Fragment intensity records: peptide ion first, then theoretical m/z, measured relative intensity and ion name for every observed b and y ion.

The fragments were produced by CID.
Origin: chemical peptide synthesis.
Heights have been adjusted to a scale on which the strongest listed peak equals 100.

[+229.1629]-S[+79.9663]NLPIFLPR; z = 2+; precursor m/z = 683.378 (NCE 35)
272.17: 18 = y2
385.26: 14 = y3
397.17: 14 = b1
511.21: 6 = b2
532.32: 22 = y4
624.30: 54 = b3
645.41: 6 = y5
721.35: 2 = b4
742.46: 100 = y6
834.43: 18 = b5
855.55: 17 = y7
969.59: 38 = y8
981.50: 17 = b6
1094.58: 37 = b7
1191.64: 2 = b8

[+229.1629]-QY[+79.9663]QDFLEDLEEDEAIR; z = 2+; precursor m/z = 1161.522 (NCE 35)
358.23: 6 = b1
359.24: 5 = y3
487.74: 2 = y8(2+)
488.28: 32 = y4
545.26: 4 = y9(2+)
601.26: 7 = b2
603.31: 11 = y5
666.32: 1 = y11(2+)
729.32: 17 = b3
732.35: 23 = y6
739.85: 2 = y12(2+)
844.34: 100 = b4
861.39: 18 = y7
974.48: 82 = y8
991.41: 21 = b5
1089.51: 37 = y9
1104.50: 51 = b6
1218.55: 14 = y10
1233.54: 26 = b7
1331.63: 19 = y11
1348.57: 62 = b8
1461.65: 16 = b9
1478.70: 55 = y12
1590.69: 16 = b10
1593.73: 10 = y13
1719.74: 11 = b11
1721.79: 5 = y14
1834.76: 24 = b12
1963.80: 3 = b13
1964.82: 12 = y15

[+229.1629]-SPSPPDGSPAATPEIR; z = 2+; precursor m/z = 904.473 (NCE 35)
288.20: 8 = y2
317.20: 15 = b1
414.26: 1 = b2
501.29: 16 = b3
514.30: 9 = y4
598.34: 2 = b4
605.81: 1 = y12(2+)
615.35: 5 = y5
654.33: 34 = y13(2+)
686.38: 3 = y6
697.85: 1 = y14(2+)
746.38: 8 = y15(2+)
810.42: 93 = b6
854.47: 17 = y8
867.44: 3 = b7
941.51: 1 = y9
954.47: 13 = b8
998.53: 100 = y10
1113.55: 3 = y11
1122.56: 3 = b10
1193.60: 7 = b11
1210.61: 7 = y12
1294.65: 6 = b12
1307.66: 18 = y13
1394.69: 3 = y14
1491.74: 29 = y15
1520.74: 8 = b14
1633.83: 3 = b15

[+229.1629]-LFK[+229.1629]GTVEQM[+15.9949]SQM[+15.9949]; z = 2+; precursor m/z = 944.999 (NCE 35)
343.25: 4 = b1
381.14: 4 = y3
490.32: 4 = b2
528.18: 4 = y4
552.86: 2 = b6(2+)
617.38: 9 = b7(2+)
656.24: 5 = y5
681.41: 15 = b8(2+)
754.93: 28 = b9(2+)
773.88: 2 = y11(2+)
785.28: 6 = y6
798.45: 16 = b10(2+)
847.58: 17 = b3
862.48: 100 = b11(2+)
884.35: 12 = y7
904.60: 79 = b4
1005.65: 7 = b5
1042.42: 5 = y9
1104.72: 27 = b6
1233.76: 27 = b7
1361.82: 16 = b8
1399.68: 4 = y10
1508.85: 5 = b9
1546.74: 5 = y11
1595.89: 6 = b10
1723.95: 1 = b11

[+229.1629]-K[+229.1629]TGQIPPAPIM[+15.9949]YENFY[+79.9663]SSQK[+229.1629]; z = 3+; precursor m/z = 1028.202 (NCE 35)
373.25: 1 = b3(2+)
376.28: 8 = y1
437.28: 10 = b4(2+)
493.82: 18 = b5(2+)
504.33: 4 = y2
542.35: 6 = b6(2+)
587.43: 5 = b1
590.88: 2 = b7(2+)
591.37: 5 = y3
591.77: 1 = y7(2+)
626.39: 18 = b8(2+)
674.92: 2 = b9(2+)
678.40: 8 = y4
688.48: 3 = b2
731.46: 10 = b10(2+)
745.50: 2 = b3
804.98: 6 = b11(2+)
811.34: 5 = y10(2+)
867.89: 2 = y11(2+)
873.56: 15 = b4
886.51: 7 = b12(2+)
916.41: 23 = y12(2+)
921.43: 12 = y5
951.03: 16 = b13(2+)
951.93: 8 = y13(2+)
986.64: 100 = b5
1000.46: 12 = y14(2+)
1008.06: 26 = b14(2+)
1048.98: 94 = y15(2+)
1068.50: 10 = y6
1081.59: 8 = b15(2+)
1083.69: 2 = b6
1105.53: 2 = y16(2+)
1169.56: 1 = y17(2+)
1182.54: 15 = y7
1198.07: 2 = y18(2+)
1203.10: 5 = b16(2+)
1246.62: 2 = b17(2+)
1248.59: 1 = y19(2+)
1251.78: 24 = b8
1290.14: 1 = b18(2+)
1311.58: 3 = y8
1354.17: 2 = b19(2+)
1461.92: 2 = b10
1474.65: 6 = y9
1608.95: 2 = b11
1621.68: 3 = y10
1831.82: 5 = y12
1901.06: 2 = b13
1902.85: 1 = y13
1999.91: 1 = y14

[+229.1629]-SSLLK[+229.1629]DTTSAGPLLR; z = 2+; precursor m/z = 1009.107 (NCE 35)
317.20: 3 = b1
404.23: 6 = b2
498.34: 4 = y4
515.78: 4 = y10(2+)
517.32: 14 = b3
555.36: 9 = y5
602.37: 14 = b7(2+)
626.40: 8 = y6
630.40: 14 = b4
652.89: 2 = b8(2+)
694.41: 7 = y11(2+)
696.41: 6 = b9(2+)
713.43: 9 = y7
731.93: 5 = b10(2+)
750.95: 6 = y12(2+)
760.44: 12 = b11(2+)
807.49: 11 = y13(2+)
808.97: 3 = b12(2+)
814.48: 9 = y8
851.01: 12 = y14(2+)
865.51: 24 = b13(2+)
915.53: 100 = y9
922.05: 24 = b14(2+)
987.66: 30 = b5
1030.55: 18 = y10
1102.69: 87 = b6
1203.73: 5 = b7
1304.78: 5 = b8
1387.81: 19 = y11
1391.81: 7 = b9
1462.85: 10 = b10
1500.89: 9 = y12
1519.87: 9 = b11
1613.98: 2 = y13
1701.01: 5 = y14
1730.01: 5 = b13
1843.09: 16 = b14